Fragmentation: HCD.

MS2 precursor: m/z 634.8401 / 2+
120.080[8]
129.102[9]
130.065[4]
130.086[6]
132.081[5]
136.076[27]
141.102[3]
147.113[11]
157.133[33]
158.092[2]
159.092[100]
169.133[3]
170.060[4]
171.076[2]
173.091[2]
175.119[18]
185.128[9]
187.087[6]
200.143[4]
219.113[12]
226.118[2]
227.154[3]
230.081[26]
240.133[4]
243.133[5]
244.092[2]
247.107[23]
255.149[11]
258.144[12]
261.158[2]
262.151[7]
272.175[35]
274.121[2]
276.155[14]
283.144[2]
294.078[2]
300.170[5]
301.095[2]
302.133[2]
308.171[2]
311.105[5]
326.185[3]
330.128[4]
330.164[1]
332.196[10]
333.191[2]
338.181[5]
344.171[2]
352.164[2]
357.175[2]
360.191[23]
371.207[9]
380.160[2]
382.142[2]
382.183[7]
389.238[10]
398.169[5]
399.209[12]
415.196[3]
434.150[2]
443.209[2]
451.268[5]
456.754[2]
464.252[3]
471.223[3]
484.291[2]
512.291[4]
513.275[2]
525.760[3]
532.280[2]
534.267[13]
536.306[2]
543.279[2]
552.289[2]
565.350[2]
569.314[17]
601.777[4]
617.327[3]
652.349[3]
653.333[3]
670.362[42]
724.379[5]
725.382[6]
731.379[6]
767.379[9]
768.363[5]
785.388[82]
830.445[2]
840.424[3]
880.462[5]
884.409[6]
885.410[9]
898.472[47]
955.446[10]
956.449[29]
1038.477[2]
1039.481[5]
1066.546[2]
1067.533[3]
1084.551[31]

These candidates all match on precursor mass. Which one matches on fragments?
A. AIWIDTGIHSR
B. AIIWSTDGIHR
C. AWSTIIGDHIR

A, sequence AIWIDTGIHSR. How many b and y ions match? 12 for A, 5 for B and 1 for C.

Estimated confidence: near certain
Peak assignments:
a2	157.13
y1-NH3	158.09
imm. W	159.09
y1	175.12
b2	185.13
y2	262.15
internal IW-CO	272.18
y5-H2O++	276.16
internal IW	300.17
internal GIH	308.17
internal IDT	330.16
internal IHS	338.18
b3	371.21
y3-NH3	382.18
y3	399.21
internal WID	415.20
b4	484.29
y4	512.29
y9-NH3++	534.27
y5-NH3	552.29
y5	569.31
y6-H2O	652.35
y6-NH3	653.33
y6	670.36
y7-H2O	767.38
y7-NH3	768.36
y7	785.39
y8-H2O	880.46
y8	898.47
y9-H2O	1066.55
y9-NH3	1067.53
y9	1084.55